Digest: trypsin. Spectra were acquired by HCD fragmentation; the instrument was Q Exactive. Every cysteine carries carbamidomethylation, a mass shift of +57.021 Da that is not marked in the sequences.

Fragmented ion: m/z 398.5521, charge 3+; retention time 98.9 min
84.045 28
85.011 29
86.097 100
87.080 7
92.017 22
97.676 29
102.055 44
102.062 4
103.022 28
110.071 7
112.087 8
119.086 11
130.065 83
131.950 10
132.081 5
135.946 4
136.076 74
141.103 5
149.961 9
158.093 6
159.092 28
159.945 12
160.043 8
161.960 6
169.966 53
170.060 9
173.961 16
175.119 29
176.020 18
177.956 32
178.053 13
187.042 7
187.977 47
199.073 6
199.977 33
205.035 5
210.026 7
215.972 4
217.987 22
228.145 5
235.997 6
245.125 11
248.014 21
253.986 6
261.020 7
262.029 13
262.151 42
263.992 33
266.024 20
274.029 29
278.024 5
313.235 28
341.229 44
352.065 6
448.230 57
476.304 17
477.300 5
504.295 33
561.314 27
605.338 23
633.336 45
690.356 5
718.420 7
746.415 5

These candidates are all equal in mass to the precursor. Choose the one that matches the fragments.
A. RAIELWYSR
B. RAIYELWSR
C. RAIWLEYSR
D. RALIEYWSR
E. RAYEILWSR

Best fit: B

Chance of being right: 99%
Fragment annotation:
mz,ion
84.05,immonium E-H2O
86.10,immonium L/I
102.06,immonium E
112.09,immonium R-NH3
136.08,immonium Y
158.09,y1-NH3
159.09,immonium W
175.12,y1
228.15,b2
245.13,y2-NH3
262.15,y2
313.24,a3
341.23,b3
448.23,y3
504.30,b4
561.31,y4
605.34,a5
633.34,b5
690.36,y5
718.42,a6
746.42,b6